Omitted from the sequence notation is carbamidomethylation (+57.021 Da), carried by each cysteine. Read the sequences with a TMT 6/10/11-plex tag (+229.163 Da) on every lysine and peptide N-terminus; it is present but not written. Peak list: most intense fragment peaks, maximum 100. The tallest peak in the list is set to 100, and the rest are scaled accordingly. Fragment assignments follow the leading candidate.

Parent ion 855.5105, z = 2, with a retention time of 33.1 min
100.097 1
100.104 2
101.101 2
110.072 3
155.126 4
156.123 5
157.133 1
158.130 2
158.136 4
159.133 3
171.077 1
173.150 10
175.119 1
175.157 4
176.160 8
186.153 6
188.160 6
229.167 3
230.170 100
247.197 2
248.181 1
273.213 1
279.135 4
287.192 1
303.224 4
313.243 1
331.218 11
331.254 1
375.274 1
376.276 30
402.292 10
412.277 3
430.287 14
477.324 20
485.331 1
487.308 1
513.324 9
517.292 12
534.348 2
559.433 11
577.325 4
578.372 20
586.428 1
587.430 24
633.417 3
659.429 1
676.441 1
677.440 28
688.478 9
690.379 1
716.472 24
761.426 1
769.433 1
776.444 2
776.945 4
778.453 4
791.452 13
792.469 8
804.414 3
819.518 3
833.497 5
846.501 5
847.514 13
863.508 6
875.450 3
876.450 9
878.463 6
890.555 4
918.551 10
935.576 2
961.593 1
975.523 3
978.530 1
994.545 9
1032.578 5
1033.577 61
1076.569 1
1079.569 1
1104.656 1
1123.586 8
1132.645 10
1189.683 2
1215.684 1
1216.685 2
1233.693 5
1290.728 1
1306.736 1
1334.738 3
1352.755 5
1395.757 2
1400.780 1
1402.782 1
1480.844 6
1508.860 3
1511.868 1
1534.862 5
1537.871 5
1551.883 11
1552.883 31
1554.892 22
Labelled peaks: 376.276 [y1] | 477.324 [y2] | 578.372 [y3] | 677.440 [y4] | 792.469 [y5] | 863.508 [y6] | 994.545 [y7] | 1123.586 [y8] | 587.430 [b1] | 716.472 [b2] | 847.514 [b3] | 918.551 [b4] | 1033.577 [b5] | 517.292 [b5 2+] | 1132.645 [b6] | 1233.693 [b7] | 1334.738 [b8] | 659.429 [y4-H2O] | 1215.684 [b7-H2O] | 559.433 [a1] | 688.478 [a2] | 819.518 [a3] | 890.555 [a4] | 1104.656 [a6] | 846.501 [parent-H2O 2+] | 230.170 [whole tag]
Ranking: {"KEMADVTTK": "99%"}
Modifications: only the fixed ones; Molecular formula: C66[13C]12H135N14[15N]3O22S; Calculated mass: 1709.0002 Da; Precursor error: +3.7 ppm; Intensity explained: 58%; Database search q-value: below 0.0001

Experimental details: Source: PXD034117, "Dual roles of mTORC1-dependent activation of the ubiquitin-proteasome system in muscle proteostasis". Species sampled: Mus musculus. Recorded for this sample: material: skeletal muscle. Peptides were generated by digestion with trypsin. The instrument used was Q Exactive HF.